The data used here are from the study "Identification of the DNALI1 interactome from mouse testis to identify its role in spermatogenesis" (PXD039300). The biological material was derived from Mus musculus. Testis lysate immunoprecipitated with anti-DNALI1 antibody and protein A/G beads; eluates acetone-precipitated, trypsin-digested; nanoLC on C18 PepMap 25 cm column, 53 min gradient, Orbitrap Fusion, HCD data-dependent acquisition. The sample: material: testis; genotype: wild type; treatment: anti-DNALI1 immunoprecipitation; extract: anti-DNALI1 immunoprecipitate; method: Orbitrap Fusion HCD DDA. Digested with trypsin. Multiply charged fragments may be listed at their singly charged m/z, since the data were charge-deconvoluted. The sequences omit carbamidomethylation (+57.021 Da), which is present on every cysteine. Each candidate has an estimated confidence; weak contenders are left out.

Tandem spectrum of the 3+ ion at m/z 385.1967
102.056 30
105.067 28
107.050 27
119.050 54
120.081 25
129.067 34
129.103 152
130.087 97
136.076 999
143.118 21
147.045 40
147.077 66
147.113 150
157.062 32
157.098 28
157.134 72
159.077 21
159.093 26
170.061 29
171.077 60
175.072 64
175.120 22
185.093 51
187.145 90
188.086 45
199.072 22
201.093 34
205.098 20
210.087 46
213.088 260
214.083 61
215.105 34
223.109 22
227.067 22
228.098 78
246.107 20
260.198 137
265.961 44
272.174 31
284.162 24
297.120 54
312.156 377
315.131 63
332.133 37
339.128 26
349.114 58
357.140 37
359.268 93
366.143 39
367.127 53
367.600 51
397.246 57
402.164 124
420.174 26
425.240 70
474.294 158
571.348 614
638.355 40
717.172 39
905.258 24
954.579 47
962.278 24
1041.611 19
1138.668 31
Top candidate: SSGTSYPDVLK
ID confidence: 99%
Alternatives: none close
Mods: none | Chemical formula: C50H80N12O19 | Calculated mass: 1152.5663 Da | Cleavages seen: 7 of 10 | From protein: Serine protease 1 (PRSS1, P00760) | Taxon: Bos taurus | Neutral mass: 1152.568 Da
Interpreted peaks:
147.113	y1
260.198	y2
359.268	y3
474.294	y4
571.348	y5
175.072	b2
420.174	b5
129.103	y1-H2O
130.087	y1-NH3
157.062	b2-H2O
214.083	b3-H2O
315.131	b4-H2O
402.164	b5-H2O
147.077	a2
159.077	int GT
185.093	int PD-CO
213.088	int PD
215.105	int DV
228.098	int SGT-H2O
246.107	int SGT
312.156	int PDV
425.240	int PDVL
136.076	immonium Y